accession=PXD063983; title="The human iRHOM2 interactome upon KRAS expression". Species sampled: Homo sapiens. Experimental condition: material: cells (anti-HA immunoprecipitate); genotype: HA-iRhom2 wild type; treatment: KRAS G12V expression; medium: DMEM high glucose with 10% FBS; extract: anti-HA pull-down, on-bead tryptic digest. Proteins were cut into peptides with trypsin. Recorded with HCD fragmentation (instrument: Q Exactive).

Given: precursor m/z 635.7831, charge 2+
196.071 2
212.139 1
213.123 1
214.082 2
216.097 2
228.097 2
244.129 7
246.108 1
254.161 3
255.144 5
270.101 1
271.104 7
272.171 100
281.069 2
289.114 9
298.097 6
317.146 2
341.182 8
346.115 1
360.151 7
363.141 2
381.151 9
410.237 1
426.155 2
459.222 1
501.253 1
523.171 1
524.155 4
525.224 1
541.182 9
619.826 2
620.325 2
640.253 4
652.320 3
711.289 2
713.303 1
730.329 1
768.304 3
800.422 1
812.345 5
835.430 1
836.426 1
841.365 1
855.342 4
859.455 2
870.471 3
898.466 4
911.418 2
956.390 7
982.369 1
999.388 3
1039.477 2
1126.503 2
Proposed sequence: (carb)-TSGAVC(cam)HQDPR (fairly high)
Molecular formula: C49H79N19O19S; Theoretical neutral mass: 1269.5520 Da; Intensity explained: 71%; Bonds covered: 7 of 10; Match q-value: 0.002; Protein's organism: Homo sapiens; Stretches of unproven order: H7-D9, P10-R11
Matched peaks:
b_2-H2O 214.082
internal SGA 216.097
y_2-H2O 254.161
y_2-NH3 255.144
internal C(cam)H-CO 270.101
b_3-H2O 271.104
y_2 272.171
b_3 289.114
internal C(cam)H 298.097
b_4 360.151
internal HQD 381.151
internal C(cam)HQ 426.155
b_5 459.222
internal VC(cam)HQ 525.224
internal C(cam)HQD 541.182
y_5 652.320
y_6 812.345
y_7 911.418
b_9-NH3 982.369
b_9 999.388
y_9 1039.477
y_10 1126.503